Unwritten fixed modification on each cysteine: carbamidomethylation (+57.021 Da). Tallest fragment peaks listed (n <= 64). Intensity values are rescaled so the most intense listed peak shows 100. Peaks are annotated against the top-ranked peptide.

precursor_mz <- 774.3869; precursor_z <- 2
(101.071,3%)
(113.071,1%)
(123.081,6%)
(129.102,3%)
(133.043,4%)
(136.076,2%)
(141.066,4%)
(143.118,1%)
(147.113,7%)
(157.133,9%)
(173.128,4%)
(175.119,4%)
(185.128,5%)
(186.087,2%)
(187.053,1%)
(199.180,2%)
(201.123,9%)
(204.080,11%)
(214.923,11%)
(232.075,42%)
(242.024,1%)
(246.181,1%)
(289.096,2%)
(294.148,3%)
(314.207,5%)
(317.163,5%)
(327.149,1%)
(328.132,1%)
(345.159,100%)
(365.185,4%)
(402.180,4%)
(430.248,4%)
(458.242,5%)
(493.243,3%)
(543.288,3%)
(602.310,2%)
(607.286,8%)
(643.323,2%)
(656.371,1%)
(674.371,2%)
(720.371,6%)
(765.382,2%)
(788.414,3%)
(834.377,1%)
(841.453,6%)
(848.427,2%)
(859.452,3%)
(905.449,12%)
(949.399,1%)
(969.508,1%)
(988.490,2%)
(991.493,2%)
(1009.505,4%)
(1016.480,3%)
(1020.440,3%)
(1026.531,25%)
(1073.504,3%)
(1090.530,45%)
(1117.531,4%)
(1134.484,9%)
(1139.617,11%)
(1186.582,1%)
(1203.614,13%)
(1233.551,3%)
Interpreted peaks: 101.071 imm Q, 129.102 y1-H2O, 133.043 a1, 147.113 y1, 157.133 AL-CO internal, 185.128 AL internal, 186.087 GQ internal, 204.080 a2, 232.075 b2, 294.148 y2, 317.163 a3, 327.149 b3-H2O, 345.159 b3, 365.185 y3, 430.248 a4, 458.242 b4, 493.243 y4, 543.288 y5-CH4SO, 602.310 y11(2+), 607.286 y5, 643.323 b6, 656.371 y6-CH4SO, 720.371 y6, 765.382 p-H2O(2+), 841.453 y8-CH4SO, 848.427 y7, 905.449 y8, 969.508 y9-CH4SO, 1016.480 y9-NH3, 1026.531 y10-CH4SO, 1073.504 y10-NH3, 1090.530 y10, 1139.617 y11-CH4SO, 1186.582 y11-NH3, 1203.614 y11
Assignment: CALIGQGQLNQAM[+15.9949]K (very strong)
Elemental formula: C63H110N20O21S2 | Share of listed intensity explained: 79% | Protein: Signal recognition particle subunit SRP72 (SRP72, O76094) | Position in protein: 184-197 | Species: Homo sapiens | Precursor neutral mass: 1546.759 Da | Termini: one end was not made by the enzyme

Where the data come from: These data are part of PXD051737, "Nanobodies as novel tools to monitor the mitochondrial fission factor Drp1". Sample organism: Homo sapiens. Recorded for this sample: strain: U2OS; material: cell lysate pull-down (bound fraction); extract: nanotrap immunoprecipitation. Protease for the digest: trypsin. Acquisition was done on Q Exactive HF. Multiply charged fragments may be listed at their singly charged m/z, since the data were charge-deconvoluted.